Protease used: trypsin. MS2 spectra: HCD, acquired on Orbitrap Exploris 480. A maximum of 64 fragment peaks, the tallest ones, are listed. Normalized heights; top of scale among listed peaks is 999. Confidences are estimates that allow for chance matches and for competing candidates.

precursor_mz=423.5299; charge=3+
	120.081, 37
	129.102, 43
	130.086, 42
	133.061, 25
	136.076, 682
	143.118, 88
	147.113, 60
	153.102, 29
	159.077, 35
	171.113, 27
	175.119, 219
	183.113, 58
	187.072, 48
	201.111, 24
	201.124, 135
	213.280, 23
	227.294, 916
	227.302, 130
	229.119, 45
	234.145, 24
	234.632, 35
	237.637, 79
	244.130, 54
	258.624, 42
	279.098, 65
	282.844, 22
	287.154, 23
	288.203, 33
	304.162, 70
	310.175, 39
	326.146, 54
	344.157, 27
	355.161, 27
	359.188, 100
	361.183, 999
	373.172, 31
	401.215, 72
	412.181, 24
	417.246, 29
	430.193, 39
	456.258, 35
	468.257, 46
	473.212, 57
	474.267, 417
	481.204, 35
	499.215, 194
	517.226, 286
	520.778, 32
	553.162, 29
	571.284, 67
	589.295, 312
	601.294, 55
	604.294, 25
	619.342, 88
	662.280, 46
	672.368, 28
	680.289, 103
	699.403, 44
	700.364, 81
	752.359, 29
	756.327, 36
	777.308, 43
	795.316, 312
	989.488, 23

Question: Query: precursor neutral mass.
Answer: 1267.568 Da. Working: subtract the proton mass 1.00728 from the m/z, then multiply by 3.

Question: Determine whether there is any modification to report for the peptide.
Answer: Negative.

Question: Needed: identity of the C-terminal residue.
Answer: Arginine, symbol R.

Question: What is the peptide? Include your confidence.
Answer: KDEGSYDLGER
Assignment confidence: 99%

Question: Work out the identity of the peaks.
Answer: 361.183 y3; 136.076 Imm-Y; 474.267 y4; 795.316 b7; 589.295 y5; 517.226 b5; 175.119 y1; 499.215 b5-H2O; 201.124 int. DL-CO; 680.289 b6; 143.118 int. LG-CO; 237.637 y4++; 304.162 y2; 571.284 y5-H2O; 279.098 int. YD; 244.130 b2; 187.072 int. EG; 662.280 b6-H2O; 229.119 int. DL; 777.308 b7-H2O; 430.193 b4; 159.077 int. EG-CO; 456.258 y4-H2O; 373.172 b3; 752.359 y6; 355.161 b3-H2O; 171.113 int. LG; 344.157 y3-NH3; 412.181 b4-H2O

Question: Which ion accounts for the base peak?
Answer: m/z 361.183 = y3; the last 3 residues (GER), charge 1+.

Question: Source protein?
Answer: Syndecan-2 (SDC2, P34741), residues 174 to 184.